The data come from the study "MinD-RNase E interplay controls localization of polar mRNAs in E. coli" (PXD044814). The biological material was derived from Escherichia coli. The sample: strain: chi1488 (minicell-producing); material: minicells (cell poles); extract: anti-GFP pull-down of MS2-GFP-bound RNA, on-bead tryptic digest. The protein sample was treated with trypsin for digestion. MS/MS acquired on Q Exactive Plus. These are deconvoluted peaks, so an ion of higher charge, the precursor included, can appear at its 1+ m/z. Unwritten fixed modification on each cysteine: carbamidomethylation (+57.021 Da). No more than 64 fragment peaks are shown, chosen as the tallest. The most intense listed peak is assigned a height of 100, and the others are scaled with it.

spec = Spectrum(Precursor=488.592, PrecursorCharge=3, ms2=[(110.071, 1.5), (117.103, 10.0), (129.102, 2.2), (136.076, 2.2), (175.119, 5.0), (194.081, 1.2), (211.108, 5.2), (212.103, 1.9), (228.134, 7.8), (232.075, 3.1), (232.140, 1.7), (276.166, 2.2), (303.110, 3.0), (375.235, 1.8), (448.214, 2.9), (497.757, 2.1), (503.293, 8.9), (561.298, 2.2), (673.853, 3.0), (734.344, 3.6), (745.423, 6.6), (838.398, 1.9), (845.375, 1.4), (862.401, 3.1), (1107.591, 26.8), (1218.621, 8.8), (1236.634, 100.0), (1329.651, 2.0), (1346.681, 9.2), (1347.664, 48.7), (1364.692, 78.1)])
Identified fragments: imm(Y) at 136.08, y1 at 175.12, b2-NH3 at 211.11, b2 at 228.13, y2 at 276.17, y3 at 375.24, y8++ at 497.76, y4 at 503.29, y7 at 838.40, y9 at 1107.59, y10-H2O at 1218.62, y10 at 1236.63, y11-H2O at 1346.68, y11-NH3 at 1347.66, y11 at 1364.69
Sequences that fit:
#1 VQEIRGYDQVTR - 0.99
Molecular formula: C62H102N20O21
Monoisotopic mass: 1462.7528 Da
Bond coverage: 9 of 11
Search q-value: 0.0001
Protein: Chemotaxis protein CheW (cheW, P0A966)
Neutral mass: 1462.754 Da
Residues the ladder does not order: G6-D8